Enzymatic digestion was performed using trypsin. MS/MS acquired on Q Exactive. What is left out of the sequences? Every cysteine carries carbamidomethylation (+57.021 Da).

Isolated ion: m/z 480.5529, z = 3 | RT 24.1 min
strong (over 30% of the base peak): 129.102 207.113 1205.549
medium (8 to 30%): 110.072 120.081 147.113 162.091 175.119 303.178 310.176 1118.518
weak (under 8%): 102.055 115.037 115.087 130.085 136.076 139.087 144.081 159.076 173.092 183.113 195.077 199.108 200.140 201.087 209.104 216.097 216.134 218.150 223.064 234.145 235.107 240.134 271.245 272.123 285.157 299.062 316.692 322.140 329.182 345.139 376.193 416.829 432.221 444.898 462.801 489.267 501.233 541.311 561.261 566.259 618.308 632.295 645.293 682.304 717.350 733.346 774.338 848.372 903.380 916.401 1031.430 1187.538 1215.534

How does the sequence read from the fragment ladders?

The precursor at m/z 480.5529 with charge 3+ has a neutral mass of 1438.637 Da.

From a start of water plus a proton (19.018), the y ions read from the C-terminal end:
y1 175.119: +156.101 = R
y2 303.178: +128.059 = Q
y3 432.221: +129.043 = E
y4 561.261: +129.040 = E
y5 632.295: +71.034 = A
y6 733.346: +101.051 = T
y7 848.372: +115.026 = D
y ion 1118.518: +270.146 = possibly N + R (order not shown)
y ion 1205.549: +87.031 = S
MH+ minus the last y ion: 234.10 = possibly A + Y, or F + S, or H + P (order not shown)

From a start of one proton (1.007), the b ions read from the N-terminal end:
b2 235.107: +234.100 = possibly A + Y, or F + S, or H + P (order not shown)
b3 322.140: +87.033 = S

That gives <gap 234.100>S<gap 270.146>DTAEEQR; these steps do not settle the rest.

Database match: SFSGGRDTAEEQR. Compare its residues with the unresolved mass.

234.100 = SF (calculated 234.100)
270.146 = GGR (calculated 270.144)
Calculated mass 1438.644 Da; observed 1438.637 Da.

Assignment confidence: 0.90
Annotated peaks: 175.119 y1+; 303.178 y2+; 432.221 y3+; 561.261 y4+; 632.295 y5+; 733.346 y6+; 848.372 y7+; 1118.518 y10+; 1205.549 y11+; 235.107 b2+; 322.140 b3+; 1187.538 y11-H2O+; 207.113 a2+; 173.092 TA internal; 201.087 AE internal; 102.055 imm. E; 120.081 imm. F